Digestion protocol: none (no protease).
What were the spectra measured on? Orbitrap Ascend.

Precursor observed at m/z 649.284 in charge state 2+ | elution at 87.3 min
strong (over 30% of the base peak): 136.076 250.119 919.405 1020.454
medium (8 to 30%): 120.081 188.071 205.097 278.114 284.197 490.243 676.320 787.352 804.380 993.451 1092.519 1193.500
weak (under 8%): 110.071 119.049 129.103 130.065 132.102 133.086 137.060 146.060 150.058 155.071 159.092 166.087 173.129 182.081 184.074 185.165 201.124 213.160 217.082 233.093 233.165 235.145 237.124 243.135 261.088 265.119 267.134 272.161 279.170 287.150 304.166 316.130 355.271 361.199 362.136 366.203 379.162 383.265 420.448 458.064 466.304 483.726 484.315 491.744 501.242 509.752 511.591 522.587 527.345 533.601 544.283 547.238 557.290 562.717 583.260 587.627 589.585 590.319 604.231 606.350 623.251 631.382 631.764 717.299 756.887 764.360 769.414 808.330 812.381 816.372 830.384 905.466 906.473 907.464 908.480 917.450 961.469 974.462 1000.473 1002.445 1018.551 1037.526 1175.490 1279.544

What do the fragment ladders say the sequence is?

Precursor m/z = 649.284, charge = 2+, neutral mass = 1296.553 Da.

y ladder, read from the C-terminal end, beginning with water plus a proton (19.018):
y1 205.097: +186.079 = W
y2 361.199: +156.102 = R
y3 490.243: +129.044 = E
y4 676.320: +186.077 = W
y5 804.380: +128.060 = Q
y6 919.405: +115.025 = D
y7 1020.454: +101.049 = T
What remains between the final y ion and the whole peptide (MH+)? 277.11 = a gap (could be N + Y, in either order)

The b ions, taken from the N-terminus, build up from a proton (1.007):
b2 278.114: +277.107 = a gap (could be N + Y, in either order)
b3 379.162: +101.048 = T
b ion 808.330: +429.168 = a gap (residues unknown)
MH+ less water exceeds the last b ion by 471.22, corresponding to a gap (residues unknown)

Sequence with mass gaps: [gap 277.107]TDQWERW.

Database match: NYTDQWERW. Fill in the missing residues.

The gap of 277.107 is NY, calculated 277.106.
Calculated mass 1296.552 Da; observed 1296.553 Da.

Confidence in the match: firm, 99%
Fragment annotation: 205.097 is y1 +W, 361.199 is y2 +R, 490.243 is y3 +E, 676.320 is y4 +W, 804.380 is y5 +Q, 919.405 is y6 +D, 1020.454 is y7 +T, 278.114 is b2 +NY, 379.162 is b3 +T, 808.330 is b6 +DQW, 547.238 is b8^2 +ER, 787.352 is y5-NH3, 1002.445 is y7-H2O, 583.260 is y8-H2O^2, 261.088 is b2-NH3, 362.136 is b3-NH3, 604.231 is b5-H2O, 250.119 is a2, 217.082 is int. TD, 237.124 is int. YT-CO, 265.119 is int. YT, 316.130 is int. WE, 136.076 is Y immonium, 159.092 is W immonium